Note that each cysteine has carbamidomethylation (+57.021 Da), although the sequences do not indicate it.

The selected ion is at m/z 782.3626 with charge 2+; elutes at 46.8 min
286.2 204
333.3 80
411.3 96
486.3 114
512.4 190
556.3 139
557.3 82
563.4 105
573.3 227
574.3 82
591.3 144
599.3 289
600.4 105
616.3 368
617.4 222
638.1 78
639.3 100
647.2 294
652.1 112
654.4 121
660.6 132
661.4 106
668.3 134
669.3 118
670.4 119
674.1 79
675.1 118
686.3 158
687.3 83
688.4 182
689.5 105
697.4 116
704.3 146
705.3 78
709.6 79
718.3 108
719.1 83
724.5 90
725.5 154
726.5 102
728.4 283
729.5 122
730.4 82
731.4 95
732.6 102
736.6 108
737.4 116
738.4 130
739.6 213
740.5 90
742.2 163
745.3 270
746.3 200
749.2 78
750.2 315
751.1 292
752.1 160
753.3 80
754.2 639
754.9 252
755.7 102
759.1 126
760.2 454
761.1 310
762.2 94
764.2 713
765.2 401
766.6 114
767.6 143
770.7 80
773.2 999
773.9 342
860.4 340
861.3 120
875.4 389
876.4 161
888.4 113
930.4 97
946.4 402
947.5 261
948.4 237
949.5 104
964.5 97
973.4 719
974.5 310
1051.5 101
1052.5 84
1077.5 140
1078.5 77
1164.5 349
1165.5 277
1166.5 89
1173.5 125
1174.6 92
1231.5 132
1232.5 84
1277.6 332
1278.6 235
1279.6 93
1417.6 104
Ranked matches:
1) GWM(+15.99)SILDEPGEWK (confidence 0.99)
Modifications: oxidation on M3; Calculated mass: 1562.7075 Da; Explained intensity: 29%; Backbone bonds with an ion: 8 of 12; Order not fixed by the main ion series: W2-M3, S4-I5, P9-E11
Fragment ions: y2 333.3, a5 563.4, b5-H2O 573.3, b5-H2O iso1 574.3, b5 591.3, y5 616.3, b6-H2O 686.3, b6-H2O iso1 687.3, b6 704.3, b6 iso1 705.3, y6 745.3, y12++ 754.2, prec-H2O++ 773.2, y7 860.4, y7 iso1 861.3, b8-H2O 930.4, y8 973.4, y8 iso1 974.5, y10 1173.5, y10 iso1 1174.6, b11 1231.5, b11 iso1 1232.5, b12 1417.6

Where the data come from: Synthetic tryptic peptide pools, 1 h LC gradient, Orbitrap Fusion Lumos, DDA with HCD, ion trap CID, ETD fragmentation methods. Experimental condition: run type: standard; material: synthetic tryptic peptide pool. Which fragmentation method? CID. Fragments were measured at unit resolution, so match them within 0.5 m/z. The sample consists of synthetic peptides.